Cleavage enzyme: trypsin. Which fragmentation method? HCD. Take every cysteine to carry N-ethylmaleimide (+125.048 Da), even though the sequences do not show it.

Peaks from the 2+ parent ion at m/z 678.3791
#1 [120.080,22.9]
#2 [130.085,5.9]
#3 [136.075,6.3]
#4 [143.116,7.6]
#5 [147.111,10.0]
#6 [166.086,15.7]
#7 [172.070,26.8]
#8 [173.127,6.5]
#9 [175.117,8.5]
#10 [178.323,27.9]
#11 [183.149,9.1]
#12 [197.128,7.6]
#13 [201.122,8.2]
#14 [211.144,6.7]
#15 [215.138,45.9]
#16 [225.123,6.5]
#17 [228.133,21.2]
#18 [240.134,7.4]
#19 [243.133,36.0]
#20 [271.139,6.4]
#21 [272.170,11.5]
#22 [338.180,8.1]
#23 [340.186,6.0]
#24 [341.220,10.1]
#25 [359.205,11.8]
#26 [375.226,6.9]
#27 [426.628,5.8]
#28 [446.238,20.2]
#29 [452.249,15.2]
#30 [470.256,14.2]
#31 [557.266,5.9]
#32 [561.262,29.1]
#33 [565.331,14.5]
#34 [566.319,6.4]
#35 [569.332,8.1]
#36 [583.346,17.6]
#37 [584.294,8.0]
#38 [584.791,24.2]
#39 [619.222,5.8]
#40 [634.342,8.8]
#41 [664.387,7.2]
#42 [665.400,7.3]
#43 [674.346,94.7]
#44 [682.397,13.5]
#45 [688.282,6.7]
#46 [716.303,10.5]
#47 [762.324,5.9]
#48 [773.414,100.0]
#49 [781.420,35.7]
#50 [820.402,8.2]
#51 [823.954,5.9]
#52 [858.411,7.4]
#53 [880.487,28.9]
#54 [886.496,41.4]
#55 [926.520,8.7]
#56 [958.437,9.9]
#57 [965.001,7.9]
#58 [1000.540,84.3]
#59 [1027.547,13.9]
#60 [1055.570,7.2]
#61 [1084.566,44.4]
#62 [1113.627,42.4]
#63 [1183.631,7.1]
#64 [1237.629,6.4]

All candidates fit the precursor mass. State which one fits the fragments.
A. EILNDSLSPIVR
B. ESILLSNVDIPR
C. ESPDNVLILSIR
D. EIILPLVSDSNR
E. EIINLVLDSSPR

EIINLVLDSSPR (E).

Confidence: 99%
Peaks accounted for: 175.12 [y1] | 215.14 [a2] | 225.12 [b2-H2O] | 228.13 [int. IN] | 243.13 [b2] | 272.17 [y2] | 341.22 [int. IIN] | 359.21 [y3] | 446.24 [y4] | 452.25 [b4-H2O] | 470.26 [b4] | 561.26 [y5] | 565.33 [b5-H2O] | 566.32 [b5-NH3] | 583.35 [b5] | 674.35 [y6] | 773.41 [y7] | 886.50 [y8] | 1000.54 [y9] | 1113.63 [y10]